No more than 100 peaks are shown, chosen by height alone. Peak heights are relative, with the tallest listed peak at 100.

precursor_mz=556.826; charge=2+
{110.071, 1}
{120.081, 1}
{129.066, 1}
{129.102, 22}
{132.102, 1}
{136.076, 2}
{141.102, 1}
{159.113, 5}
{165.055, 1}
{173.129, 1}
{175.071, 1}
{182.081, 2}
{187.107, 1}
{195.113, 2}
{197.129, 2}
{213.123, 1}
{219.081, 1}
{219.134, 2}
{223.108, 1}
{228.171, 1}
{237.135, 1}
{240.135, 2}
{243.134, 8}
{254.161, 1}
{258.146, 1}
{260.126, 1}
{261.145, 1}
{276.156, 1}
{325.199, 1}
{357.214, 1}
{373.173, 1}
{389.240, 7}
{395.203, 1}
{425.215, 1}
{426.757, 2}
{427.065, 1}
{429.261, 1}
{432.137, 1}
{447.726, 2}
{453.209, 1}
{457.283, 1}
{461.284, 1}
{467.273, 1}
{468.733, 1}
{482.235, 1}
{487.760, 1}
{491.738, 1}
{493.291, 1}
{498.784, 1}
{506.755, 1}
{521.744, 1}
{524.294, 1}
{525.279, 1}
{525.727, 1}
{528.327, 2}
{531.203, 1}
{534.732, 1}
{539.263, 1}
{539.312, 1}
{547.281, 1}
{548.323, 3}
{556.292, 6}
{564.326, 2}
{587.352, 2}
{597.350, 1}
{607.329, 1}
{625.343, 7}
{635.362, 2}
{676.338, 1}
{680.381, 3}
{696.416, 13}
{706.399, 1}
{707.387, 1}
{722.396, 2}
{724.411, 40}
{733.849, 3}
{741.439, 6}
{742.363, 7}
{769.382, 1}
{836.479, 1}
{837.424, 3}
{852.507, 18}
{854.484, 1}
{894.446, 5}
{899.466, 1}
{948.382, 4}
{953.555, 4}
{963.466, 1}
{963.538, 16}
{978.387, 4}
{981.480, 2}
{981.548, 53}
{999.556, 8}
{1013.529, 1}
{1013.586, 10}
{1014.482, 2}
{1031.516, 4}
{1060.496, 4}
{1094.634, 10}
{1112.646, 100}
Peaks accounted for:
- y1 +L, 132.102
- y2 +E, 261.145
- y3 +K, 389.240
- b3 +APR, 325.199
- b5 +AA, 467.273
- b6 +G, 524.294
- b7 +T, 625.343
- b8 +V, 724.411
- b9 +K, 852.507
- b9(2+), 426.757
- b10 +E, 981.548
- y2-H2O, 243.134
- b7-H2O, 607.329
- b8-H2O, 706.399
- b8-NH3, 707.387
- b10-H2O, 963.538
- a2, 141.102
- a7, 597.350
- a8, 696.416
- a10, 953.555
- precursor, 1112.646
- internal GTV-H2O, 240.135
- internal GTV, 258.146
- internal VKE, 357.214
What it could be: {"APRAAGTVKEL": "firm, 99%"}
Formula: C48H85N15O15 | Calculated monoisotopic mass: 1111.6350 Da | Matched intensity: 62% | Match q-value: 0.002 | Taxon: Homo sapiens | Order not fixed by the main ion series: A1-R3

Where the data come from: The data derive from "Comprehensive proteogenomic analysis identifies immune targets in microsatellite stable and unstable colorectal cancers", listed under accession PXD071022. The sample is from Homo sapiens. The sample: material: primary tumor tissue (colon); clinical group: colorectal adenocarcinoma; extract: HLA class I peptides (W6/32 immunoprecipitation). Protease treatment was omitted before the peptides were measured. Measured on Orbitrap Ascend.